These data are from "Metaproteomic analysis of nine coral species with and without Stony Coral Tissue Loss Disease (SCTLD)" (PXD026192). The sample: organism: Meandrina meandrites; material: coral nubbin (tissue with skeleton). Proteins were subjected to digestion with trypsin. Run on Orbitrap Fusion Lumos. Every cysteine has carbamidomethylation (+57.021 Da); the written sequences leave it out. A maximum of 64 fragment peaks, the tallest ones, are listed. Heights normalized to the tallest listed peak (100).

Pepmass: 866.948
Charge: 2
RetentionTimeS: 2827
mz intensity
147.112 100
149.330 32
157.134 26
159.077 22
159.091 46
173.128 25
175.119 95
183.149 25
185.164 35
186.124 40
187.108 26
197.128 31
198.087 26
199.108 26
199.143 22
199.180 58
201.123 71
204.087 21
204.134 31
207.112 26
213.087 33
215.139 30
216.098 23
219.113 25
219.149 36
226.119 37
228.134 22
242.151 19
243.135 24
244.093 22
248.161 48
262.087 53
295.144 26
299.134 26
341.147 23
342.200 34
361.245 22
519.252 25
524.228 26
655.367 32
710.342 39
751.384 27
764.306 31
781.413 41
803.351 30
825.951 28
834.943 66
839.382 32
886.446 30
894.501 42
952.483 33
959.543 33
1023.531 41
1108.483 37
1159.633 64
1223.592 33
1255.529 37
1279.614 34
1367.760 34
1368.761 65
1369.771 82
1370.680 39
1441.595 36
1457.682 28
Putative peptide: KSFFAEEISSM(+15.99)VLTK (99%)
Monoisotopic mass: 1731.8753 Da; Explained intensity: 24%; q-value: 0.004; Neutral mass: 1731.881 Da; Order taken from the database: K1-F3, F4-E6, S9-V12
Explained peaks: 147.11 [y1]; 834.94 [parent-CH4SO²⁺]; 248.16 [y2]; 894.50 [y8]; 781.41 [y7]; 1023.53 [y9]; 710.34 [b6]; 1370.68 [y12]; 952.48 [b8]; 959.54 [y9-CH4SO]; 839.38 [b7]; 199.11 [b2-NH3]; 361.25 [y3]